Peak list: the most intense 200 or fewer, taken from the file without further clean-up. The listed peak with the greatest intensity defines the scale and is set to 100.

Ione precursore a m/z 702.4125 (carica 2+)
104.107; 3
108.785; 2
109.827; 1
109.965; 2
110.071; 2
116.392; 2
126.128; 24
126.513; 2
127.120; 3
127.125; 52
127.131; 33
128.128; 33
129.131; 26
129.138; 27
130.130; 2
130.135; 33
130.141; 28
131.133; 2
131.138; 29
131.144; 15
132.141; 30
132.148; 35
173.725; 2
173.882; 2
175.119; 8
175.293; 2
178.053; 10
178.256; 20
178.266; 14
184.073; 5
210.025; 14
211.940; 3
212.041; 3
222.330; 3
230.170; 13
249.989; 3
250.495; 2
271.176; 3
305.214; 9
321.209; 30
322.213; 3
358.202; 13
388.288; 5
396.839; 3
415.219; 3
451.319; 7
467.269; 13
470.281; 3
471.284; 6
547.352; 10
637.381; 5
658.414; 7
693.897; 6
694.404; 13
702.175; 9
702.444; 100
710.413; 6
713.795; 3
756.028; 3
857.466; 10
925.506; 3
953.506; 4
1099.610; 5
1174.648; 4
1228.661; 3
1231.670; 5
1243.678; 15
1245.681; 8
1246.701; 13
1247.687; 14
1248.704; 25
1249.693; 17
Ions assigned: 126.128 (reporter), 127.120 (reporter), 127.125 (reporter), 127.131 (reporter), 128.128 (reporter), 129.131 (reporter), 129.138 (reporter), 130.130 (reporter), 130.135 (reporter), 130.141 (reporter), 131.133 (reporter), 131.138 (reporter), 131.144 (reporter), 132.141 (reporter), 132.148 (reporter), 305.214 (intact tag), 451.319 (y1), 547.352 (b2), 637.381 (y3), 693.897 (precursor-NH3^2), 694.404 (y4), 710.413 (b3), 857.466 (y5), 925.506 (a6), 953.506 (b6)
Leading candidate: NK(+304.21)YGGEK(+304.21)
Probability correct: 90%
Modified residues: a TMTpro tag on K2 and a TMTpro tag on K7
Formula: C50[13C]14H104N12[15N]4O18
Mass error: +2.8 ppm
Explained intensity: 51%
Bond coverage: 4 of 6
Protein match: Myomesin 2 (Myom2, Q14BI5)
Residues: 1422-1428
Taxon: Mus musculus
Stretches of unproven order: N1-K2, G5-E6

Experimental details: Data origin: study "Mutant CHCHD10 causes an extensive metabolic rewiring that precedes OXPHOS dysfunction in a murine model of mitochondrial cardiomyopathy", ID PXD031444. Species sampled: Mus musculus. Conditions of this sample: material: heart. Digested with trypsin. Run on Orbitrap Fusion Lumos, fragmented with HCD.